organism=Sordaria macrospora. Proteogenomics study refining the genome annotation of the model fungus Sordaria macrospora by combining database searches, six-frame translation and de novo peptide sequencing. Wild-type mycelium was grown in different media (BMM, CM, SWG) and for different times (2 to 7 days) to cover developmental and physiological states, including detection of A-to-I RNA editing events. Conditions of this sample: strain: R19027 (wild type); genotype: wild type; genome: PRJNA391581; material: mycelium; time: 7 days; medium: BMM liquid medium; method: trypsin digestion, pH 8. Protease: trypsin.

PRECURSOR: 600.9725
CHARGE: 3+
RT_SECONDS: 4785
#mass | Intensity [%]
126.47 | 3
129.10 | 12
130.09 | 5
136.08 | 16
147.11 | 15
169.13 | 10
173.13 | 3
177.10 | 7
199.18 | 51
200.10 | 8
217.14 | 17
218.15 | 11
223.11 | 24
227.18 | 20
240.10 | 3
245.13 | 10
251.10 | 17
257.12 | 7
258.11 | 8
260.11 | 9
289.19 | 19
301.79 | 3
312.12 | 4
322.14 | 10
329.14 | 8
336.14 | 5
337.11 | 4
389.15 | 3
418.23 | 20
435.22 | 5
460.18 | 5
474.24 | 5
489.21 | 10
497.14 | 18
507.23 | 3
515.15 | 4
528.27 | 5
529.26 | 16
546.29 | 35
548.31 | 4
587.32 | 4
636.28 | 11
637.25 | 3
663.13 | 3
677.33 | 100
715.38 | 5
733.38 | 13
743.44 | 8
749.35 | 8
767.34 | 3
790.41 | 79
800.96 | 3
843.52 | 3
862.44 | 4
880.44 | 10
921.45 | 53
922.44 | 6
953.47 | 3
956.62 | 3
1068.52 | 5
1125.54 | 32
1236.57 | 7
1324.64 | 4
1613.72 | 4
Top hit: IISYAQGFMLMQEAAK, 99%
PTMs: none | Elemental formula: C81H129N19O23S2 | Precursor mass error: +0.4 ppm | Order not fixed by the main ion series: S3-Y4
Fragment matches:
y1-H2O	129.10
y1-NH3	130.09
immonium Y	136.08
y1	147.11
a2	199.18
int(AQ)	200.10
int(ML-CO)	217.14
y2	218.15
int(SY-CO)	223.11
b2	227.18
int(QE-H2O)	240.10
int(ML)	245.13
int(SY)	251.10
int(AQG)	257.12
int(QE)	258.11
int(MQ)	260.11
y3	289.19
int(SYA)	322.14
int(QEA)	329.14
int(GFM)	336.14
int(MQE)	389.15
y4	418.23
int(ISYA)	435.22
y5-NH3	529.26
y5	546.29
b5	548.31
y6	677.33
b7-H2O	715.38
b7	733.38
y7	790.41
b8-H2O	862.44
y8	921.45
y9	1068.52
y10	1125.54
y11-NH3	1236.57
y12	1324.64